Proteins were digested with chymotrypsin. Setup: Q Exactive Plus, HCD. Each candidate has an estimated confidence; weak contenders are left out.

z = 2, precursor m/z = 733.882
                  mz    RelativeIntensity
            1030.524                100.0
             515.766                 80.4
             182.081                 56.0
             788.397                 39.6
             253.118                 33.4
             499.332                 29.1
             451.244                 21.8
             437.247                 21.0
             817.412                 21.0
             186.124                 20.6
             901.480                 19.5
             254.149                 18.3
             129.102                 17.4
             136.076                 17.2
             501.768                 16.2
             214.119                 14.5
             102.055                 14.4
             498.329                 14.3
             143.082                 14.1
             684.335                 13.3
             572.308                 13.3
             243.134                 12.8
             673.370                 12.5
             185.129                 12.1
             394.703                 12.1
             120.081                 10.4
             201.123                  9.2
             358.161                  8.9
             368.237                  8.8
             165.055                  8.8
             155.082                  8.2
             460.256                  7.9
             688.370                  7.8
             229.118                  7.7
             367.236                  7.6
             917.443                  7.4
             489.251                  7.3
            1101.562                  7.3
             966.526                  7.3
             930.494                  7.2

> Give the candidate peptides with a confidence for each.
#1 NVKM(+15.99)ALDIEIAAY [0.99]

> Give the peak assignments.
b9 (1030.524), b9++ (515.766), y1 (182.081), b7 (788.397), y2 (253.118), b8++ (451.244), a2 (186.124), b8 (901.480), imm. Y (136.076), b2 (214.119), imm. E (102.055), int. AA (143.082), b10++ (572.308), int. IE (243.134), b6 (673.370), int. AL (185.129), b7++ (394.703), int. LD-CO (201.123), int. DIE (358.161), int. KM(+15.99)AL (460.256), int. LD (229.118), b4 (489.251), b9-CH4SO (966.526)